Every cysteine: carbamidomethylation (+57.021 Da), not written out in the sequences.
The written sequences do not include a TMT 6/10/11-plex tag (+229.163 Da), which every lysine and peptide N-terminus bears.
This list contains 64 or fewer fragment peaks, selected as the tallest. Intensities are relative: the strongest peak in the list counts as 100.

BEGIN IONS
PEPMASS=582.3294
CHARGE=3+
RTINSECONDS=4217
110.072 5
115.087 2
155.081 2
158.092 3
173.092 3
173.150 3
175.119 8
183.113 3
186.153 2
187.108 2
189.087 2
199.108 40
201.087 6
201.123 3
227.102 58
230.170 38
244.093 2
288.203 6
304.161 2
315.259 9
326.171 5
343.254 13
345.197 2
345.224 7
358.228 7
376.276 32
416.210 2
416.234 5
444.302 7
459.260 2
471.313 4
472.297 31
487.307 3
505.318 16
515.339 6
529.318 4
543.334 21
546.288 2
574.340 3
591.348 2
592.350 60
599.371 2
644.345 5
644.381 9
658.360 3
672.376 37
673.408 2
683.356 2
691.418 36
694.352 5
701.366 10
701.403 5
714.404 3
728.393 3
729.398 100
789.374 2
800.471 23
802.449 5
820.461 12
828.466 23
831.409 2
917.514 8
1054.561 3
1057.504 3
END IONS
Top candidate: LEAEGVPEVSEK [very high]
PTMs: only the fixed ones
Elemental formula: C71[13C]8H131N15[15N]2O26
Monoisotopic mass: 1743.9660 Da
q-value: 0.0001
Protein: Glutaredoxin-3 (GLRX3, O76003)
Organism: Homo sapiens
Observed mass: 1743.966 Da
Order not fixed by the main ion series: none
Marked peaks: {"int EA-CO": 173.092, "int VS": 187.108, "int PE-CO": 199.108, "int EA": 201.087, "int PE": 227.102, "whole tag": 230.170, "a1": 315.259, "int VPE": 326.171, "b1": 343.254, "y1": 376.276, "a2": 444.302, "y6^2": 459.260, "b2": 472.297, "y2-H2O": 487.307, "y2": 505.318, "a3": 515.339, "b3": 543.334, "y3-H2O": 574.340, "y3": 592.350, "a4": 644.381, "b4": 672.376, "y4-H2O": 673.408, "y4": 691.418, "a5": 701.403, "b5": 729.398, "a6": 800.471, "y5-H2O": 802.449, "y5": 820.461, "b6": 828.466, "y6": 917.514, "b8": 1054.561}

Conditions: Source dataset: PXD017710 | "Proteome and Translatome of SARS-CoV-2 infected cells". This one is from Homo sapiens. Experimental condition: run type: fraction series; material: cells; fraction: 1. The peptides come from proteins digested with trypsin. Tandem mass spectra were obtained on Q Exactive HF by means of HCD fragmentation.